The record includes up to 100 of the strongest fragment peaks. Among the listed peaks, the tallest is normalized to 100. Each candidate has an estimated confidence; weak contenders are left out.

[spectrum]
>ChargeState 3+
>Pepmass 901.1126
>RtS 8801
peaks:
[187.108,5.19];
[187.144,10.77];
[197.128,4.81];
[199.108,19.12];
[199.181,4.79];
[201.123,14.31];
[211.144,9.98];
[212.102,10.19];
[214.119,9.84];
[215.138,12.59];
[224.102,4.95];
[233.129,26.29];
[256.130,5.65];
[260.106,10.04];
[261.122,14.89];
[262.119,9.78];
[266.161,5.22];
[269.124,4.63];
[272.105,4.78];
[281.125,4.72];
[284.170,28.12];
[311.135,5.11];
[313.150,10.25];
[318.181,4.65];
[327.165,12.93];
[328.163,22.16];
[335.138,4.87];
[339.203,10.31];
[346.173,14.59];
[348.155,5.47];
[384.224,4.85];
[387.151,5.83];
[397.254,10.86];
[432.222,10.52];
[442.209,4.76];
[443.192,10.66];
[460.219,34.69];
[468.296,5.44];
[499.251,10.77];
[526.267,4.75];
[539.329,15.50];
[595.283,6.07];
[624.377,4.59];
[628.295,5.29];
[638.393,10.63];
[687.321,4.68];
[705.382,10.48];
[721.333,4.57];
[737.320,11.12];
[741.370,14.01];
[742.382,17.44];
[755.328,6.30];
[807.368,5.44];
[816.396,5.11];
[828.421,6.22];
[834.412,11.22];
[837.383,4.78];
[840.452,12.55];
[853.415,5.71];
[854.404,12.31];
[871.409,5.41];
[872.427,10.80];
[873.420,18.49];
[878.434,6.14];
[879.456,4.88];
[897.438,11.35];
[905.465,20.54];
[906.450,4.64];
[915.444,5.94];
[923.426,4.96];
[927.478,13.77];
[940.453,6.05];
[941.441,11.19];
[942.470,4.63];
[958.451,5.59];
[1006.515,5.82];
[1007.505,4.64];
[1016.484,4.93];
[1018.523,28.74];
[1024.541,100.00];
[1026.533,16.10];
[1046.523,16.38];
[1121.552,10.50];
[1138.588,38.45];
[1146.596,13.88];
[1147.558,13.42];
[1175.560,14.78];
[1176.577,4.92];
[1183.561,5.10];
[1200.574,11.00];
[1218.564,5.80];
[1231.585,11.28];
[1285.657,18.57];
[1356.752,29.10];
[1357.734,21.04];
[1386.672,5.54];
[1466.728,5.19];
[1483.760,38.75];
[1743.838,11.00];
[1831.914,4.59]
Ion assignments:
y2 +HK: 284.17
y3 +L: 397.25
y4 +A: 468.30
y5 +A: 539.33
y6 +V: 638.39
y8 +SD: 840.45
y9 +S: 927.48
y10 +P: 1024.54
y11 +N: 1138.59
y12 +F: 1285.66
y14 +PT: 1483.76
y14^2: 742.38
y16 +PY: 1743.84
y16^2: 872.43
y22^2: 1121.55
b3 +[Carbamyl]-SSK: 346.17
b5 +GG: 460.22
b10: 871.41
b11 +S: 958.45
b13 +PY: 1218.56
y2-18: 266.16
y10-18: 1006.52
y10-17: 1007.51
y14-17: 1466.73
b3-18: 328.16
b5-18: 442.21
b5-17: 443.19
b9-17: 755.33
b10-18: 853.42
b10-17: 854.40
b11-18: 940.45
b11-17: 941.44
b13-18: 1200.57
a3: 318.18
VS internal: 187.11
PT internal: 199.11
NP internal: 212.10
PY-28 internal: 233.13
PY internal: 261.12
FN internal: 262.12
GGPG internal: 269.12
PGSA internal: 313.15
SPY internal: 348.16
PSSD internal: 387.15
PGSAVS internal: 499.25
Top hit: [Carbamyl]-SSKGGPGSAVSPYPTFNPSSDVAALHK (firm)
Formula: C118H181N33O40
Precursor mass error: +0.6 ppm
Neutral mass: 2700.316 Da

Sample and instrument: The sample was prepared from Homo sapiens. Cleavage enzyme: trypsin. Tandem mass spectra were obtained by HCD.